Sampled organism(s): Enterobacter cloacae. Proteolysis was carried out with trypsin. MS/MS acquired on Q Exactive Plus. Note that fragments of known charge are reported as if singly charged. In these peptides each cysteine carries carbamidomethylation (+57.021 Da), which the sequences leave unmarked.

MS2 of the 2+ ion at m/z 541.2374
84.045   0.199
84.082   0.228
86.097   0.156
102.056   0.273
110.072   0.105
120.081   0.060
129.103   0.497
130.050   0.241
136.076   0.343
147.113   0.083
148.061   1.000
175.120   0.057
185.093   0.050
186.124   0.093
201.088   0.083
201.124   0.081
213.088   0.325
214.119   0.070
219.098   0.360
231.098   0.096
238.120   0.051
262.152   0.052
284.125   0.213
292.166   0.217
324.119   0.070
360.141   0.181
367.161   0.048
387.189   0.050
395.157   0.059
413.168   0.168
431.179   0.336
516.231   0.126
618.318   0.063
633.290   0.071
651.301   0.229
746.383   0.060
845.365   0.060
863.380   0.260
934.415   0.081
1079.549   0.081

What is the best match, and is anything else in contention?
{"YKTEEPDAE": "99%"}

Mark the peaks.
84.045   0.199 imm(E-18)
84.082   0.228 imm(K-17)
86.097   0.156 unknown
102.056   0.273 imm(E)
110.072   0.105 unknown
120.081   0.060 unknown
129.103   0.497 unknown
130.050   0.241 y1-18
136.076   0.343 imm(Y)
147.113   0.083 unknown
148.061   1.000 y1
175.120   0.057 unknown
185.093   0.050 int PD-28
186.124   0.093 unknown
201.088   0.083 y2-18
201.124   0.081 unknown
213.088   0.325 int PD
214.119   0.070 unknown
219.098   0.360 y2
231.098   0.096 int TE
238.120   0.051 unknown
262.152   0.052 unknown
284.125   0.213 int PDA
292.166   0.217 b2
324.119   0.070 unknown
360.141   0.181 int TEE
367.161   0.048 unknown
387.189   0.050 unknown
395.157   0.059 unknown
413.168   0.168 y4-18
431.179   0.336 y4
516.231   0.126 unknown
618.318   0.063 unknown
633.290   0.071 b5-18
651.301   0.229 b5
746.383   0.060 unknown
845.365   0.060 b7-18
863.380   0.260 b7
934.415   0.081 b8
1079.549   0.081 unknown

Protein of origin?
Glutaredoxin (grxD, A0A094Y652), residues 107 to 115.